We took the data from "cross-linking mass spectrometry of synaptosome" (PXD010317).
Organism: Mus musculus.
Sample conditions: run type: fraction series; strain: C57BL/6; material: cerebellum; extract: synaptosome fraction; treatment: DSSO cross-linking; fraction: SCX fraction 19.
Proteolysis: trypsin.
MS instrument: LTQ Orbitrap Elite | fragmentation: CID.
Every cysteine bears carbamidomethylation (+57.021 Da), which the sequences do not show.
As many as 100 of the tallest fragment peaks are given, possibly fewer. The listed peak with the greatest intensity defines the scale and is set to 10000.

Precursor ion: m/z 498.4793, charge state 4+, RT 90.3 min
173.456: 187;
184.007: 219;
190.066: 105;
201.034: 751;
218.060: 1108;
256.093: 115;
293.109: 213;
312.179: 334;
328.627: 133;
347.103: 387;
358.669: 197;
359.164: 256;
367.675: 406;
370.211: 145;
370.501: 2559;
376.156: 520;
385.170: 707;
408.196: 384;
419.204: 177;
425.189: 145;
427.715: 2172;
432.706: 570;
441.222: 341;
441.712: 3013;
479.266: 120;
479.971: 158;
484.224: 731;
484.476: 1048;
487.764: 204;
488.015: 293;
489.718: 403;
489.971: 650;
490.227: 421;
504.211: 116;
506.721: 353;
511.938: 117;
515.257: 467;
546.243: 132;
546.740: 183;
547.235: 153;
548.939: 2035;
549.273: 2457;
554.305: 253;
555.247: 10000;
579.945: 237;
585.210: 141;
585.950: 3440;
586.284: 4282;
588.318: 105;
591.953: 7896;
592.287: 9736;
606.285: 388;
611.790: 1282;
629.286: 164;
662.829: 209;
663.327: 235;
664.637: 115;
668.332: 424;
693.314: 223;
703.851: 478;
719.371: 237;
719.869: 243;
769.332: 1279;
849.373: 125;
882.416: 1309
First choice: GCETHALLPYDQYMHR
P(correct): 99%
Modifications: only the fixed ones
Elemental formula: C86H127N25O26S2
Monoisotopic mass: 1989.8826 Da
Explained intensity: 75%
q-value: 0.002
Protein: Glucose-6-phosphate isomerase (Gpi, P06745)
Protein's organism: Mus musculus
Order taken from the database: Y13-M14, H15-R16
Identified fragments: a2 190.066 | b2 218.060 | b5++ 293.109 | y2 312.179 | b6++ 328.627 | b3 347.103 | y5-NH3++ 359.164 | y5++ 367.675 | y8+++ 370.501 | b7++ 385.170 | y9+++ 408.196 | y6++ 425.189 | b8-H2O++ 432.706 | b8++ 441.712 | y15++++ 484.224 | y15++++ isotope 484.476 | internal-PYDQ 504.211 | y7++ 506.721 | y12+++ 515.257 | y8-H2O++ 546.243 | y13+++ 548.939 | y13+++ isotope 549.273 | y8++ 555.247 | b5 585.210 | y14+++ 591.953 | y14+++ isotope 592.287 | y4 606.285 | y9++ 611.790 | b11++ 629.286 | y10++ 668.332 | b12++ 693.314 | y11++ 703.851 | b7 769.332 | y6 849.373 | b8 882.416